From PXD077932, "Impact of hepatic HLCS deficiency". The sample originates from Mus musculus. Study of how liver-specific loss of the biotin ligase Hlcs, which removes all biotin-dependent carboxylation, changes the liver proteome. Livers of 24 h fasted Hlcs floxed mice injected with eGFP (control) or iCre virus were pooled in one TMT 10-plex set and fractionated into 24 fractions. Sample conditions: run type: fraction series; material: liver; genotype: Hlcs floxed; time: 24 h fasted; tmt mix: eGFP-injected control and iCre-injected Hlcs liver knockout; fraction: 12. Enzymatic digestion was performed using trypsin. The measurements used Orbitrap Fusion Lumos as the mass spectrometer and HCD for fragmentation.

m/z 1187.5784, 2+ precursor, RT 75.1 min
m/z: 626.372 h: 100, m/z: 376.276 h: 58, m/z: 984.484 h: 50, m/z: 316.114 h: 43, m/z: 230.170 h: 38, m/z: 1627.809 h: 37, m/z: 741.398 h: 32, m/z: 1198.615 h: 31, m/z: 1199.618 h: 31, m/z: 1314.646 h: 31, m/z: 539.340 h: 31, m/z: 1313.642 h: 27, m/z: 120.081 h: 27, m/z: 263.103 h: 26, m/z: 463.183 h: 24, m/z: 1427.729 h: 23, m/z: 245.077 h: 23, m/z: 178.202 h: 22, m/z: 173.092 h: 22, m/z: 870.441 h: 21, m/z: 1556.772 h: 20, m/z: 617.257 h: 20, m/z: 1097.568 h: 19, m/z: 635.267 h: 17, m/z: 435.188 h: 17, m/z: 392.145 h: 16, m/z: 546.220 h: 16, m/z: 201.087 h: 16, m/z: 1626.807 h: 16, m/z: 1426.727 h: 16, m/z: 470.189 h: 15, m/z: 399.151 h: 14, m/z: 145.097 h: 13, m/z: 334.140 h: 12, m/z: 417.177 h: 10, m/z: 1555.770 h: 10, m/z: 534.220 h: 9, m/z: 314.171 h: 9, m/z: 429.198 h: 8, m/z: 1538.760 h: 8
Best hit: TAFDEAIAELDTLNEDSYK[TMT6plex]
Match confidence: confident
Modifications: a TMT 6/10/11-plex tag on K19
Matched intensity: 87%
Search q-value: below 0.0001
Organism: Mus musculus
Precursor neutral mass: 2373.142 Da
Fragment ions:
  120.081 immonium F
  145.097 a2
  173.092 b2
  201.087 internal EA
  230.170 tag ion
  245.077 internal DE
  263.103 internal FD
  314.171 internal EAI
  316.114 internal DEA
  334.140 internal AFD
  376.276 y1
  392.145 internal FDE
  417.177 b4-H2O
  429.198 internal DEAI
  435.188 b4
  463.183 internal AFDE
  539.340 y2
  546.220 b5-H2O
  617.257 b6-H2O
  626.372 y3
  635.267 b6
  741.398 y4
  870.441 y5
  984.484 y6
  1097.568 y7
  1198.615 y8
  1199.618 y8 13C
  1313.642 y9
  1314.646 y9 13C
  1426.727 y10
  1427.729 y10 13C
  1555.770 y11
  1626.807 y12